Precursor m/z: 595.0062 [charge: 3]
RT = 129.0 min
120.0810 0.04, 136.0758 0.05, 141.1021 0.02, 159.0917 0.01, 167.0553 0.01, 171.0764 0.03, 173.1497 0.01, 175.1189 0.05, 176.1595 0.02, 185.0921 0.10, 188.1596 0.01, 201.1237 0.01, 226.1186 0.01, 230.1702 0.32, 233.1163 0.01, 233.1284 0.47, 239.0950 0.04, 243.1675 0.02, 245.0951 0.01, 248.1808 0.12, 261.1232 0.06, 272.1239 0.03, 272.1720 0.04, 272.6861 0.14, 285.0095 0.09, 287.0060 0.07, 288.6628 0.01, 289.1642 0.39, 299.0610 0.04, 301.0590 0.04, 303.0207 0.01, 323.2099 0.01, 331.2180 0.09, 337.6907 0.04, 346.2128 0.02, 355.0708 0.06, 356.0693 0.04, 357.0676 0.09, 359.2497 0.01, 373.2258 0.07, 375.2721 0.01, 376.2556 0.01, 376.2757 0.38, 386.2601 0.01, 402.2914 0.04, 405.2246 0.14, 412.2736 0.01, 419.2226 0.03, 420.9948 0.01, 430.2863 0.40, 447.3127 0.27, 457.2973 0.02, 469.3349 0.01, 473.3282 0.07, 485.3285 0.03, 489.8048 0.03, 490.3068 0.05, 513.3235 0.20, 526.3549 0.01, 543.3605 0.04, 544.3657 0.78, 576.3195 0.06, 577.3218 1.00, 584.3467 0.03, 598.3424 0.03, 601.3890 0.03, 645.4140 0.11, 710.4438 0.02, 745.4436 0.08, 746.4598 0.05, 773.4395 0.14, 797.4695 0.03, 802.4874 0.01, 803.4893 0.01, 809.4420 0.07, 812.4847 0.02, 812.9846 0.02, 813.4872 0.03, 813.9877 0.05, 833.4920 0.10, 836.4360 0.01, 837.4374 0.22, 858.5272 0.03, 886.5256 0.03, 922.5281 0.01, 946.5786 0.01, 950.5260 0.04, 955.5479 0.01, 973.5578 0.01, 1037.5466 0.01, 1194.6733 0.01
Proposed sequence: [TMT6plex]-TVM[Oxidation]PYISTTPAK[TMT6plex]
How sure: high, 99%
Monoisotopic mass: 1782.0003 Da | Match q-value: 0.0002 | Observed mass: 1781.997 Da
Explained peaks: immonium Y = 136.0758, int. IS = 201.1237, tag ion = 230.1702, int. PY-CO = 233.1284, int. M[Oxidation]P = 245.0951, int. PY = 261.1232, y(3) 2+ = 272.6861, y(4) 2+ = 323.2099, b(1) = 331.2180, y(1)-NH3 = 359.2497, y(1) = 376.2757, a(2) = 402.2914, b(2)-H2O = 412.2736, b(2) = 430.2863, y(2) = 447.3127, b(3)-CH4SO = 513.3235, y(3)-H2O = 526.3549, y(3) = 544.3657, b(3) = 577.3218, y(4) = 645.4140, y(5) = 746.4598, b(5)-CH4SO = 773.4395, a(5) = 809.4420, y(6) = 833.4920, b(5) = 837.4374, b(6)-CH4SO = 886.5256, a(6) = 922.5281, y(7) = 946.5786, b(6) = 950.5260, b(7)-CH4SO = 973.5578, b(7) = 1037.5466

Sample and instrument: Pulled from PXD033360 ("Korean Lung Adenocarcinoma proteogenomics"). The sample originates from Homo sapiens. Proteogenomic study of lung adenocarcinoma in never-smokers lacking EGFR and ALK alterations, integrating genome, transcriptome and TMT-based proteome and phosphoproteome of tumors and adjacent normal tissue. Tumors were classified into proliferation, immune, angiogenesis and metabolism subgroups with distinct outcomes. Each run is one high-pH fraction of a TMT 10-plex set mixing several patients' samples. Recorded for this sample: material: lung tissue; clinical group: never-smoker lung adenocarcinoma without EGFR or ALK alteration; extract: tryptic peptides, high-pH reversed-phase fraction, global proteome; fraction: 10. enzyme=trypsin. Instrument: Q Exactive (fragmentation by HCD).